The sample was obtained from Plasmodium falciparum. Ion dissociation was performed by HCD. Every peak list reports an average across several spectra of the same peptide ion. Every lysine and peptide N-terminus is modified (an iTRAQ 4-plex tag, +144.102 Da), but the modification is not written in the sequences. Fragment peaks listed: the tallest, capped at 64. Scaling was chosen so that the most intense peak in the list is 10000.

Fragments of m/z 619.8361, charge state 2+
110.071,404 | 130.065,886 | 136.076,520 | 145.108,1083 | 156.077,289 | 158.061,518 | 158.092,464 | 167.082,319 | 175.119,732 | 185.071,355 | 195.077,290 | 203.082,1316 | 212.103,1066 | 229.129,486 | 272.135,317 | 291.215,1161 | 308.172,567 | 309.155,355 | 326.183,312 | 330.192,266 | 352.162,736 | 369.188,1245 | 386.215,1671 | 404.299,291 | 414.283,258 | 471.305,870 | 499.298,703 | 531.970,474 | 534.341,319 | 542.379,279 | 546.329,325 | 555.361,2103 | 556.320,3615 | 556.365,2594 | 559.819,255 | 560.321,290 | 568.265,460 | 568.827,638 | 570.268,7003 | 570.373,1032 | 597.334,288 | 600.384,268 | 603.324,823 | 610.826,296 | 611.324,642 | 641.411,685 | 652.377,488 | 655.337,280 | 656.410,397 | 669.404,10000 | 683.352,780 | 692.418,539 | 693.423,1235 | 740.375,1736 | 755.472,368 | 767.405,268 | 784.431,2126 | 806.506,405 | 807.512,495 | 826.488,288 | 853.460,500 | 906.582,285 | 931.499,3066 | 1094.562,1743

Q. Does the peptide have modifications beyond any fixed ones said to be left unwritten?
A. No reportable modification.

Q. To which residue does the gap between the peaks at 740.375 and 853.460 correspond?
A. Spacing 113.085 -> leucine or isoleucine (L/I), residue mass 113.084.

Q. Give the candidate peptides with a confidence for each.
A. YFDLGLPNR 99%

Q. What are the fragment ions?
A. 136.076 [immonium Y] | 145.108 [cleaved tag] | 158.092 [y1-NH3] | 175.119 [y1] | 212.103 [int(PN)] | 272.135 [y2-NH3] | 308.172 [b1] | 369.188 [y3-NH3] | 386.215 [y3] | 499.298 [y4] | 556.320 [y5] | 570.268 [b3] | 610.826 [parent-H2O(2+)] | 611.324 [parent-NH3(2+)] | 652.377 [y6-NH3] | 669.404 [y6] | 683.352 [b4] | 740.375 [b5] | 767.405 [y7-NH3] | 784.431 [y7] | 853.460 [b6] | 931.499 [y8]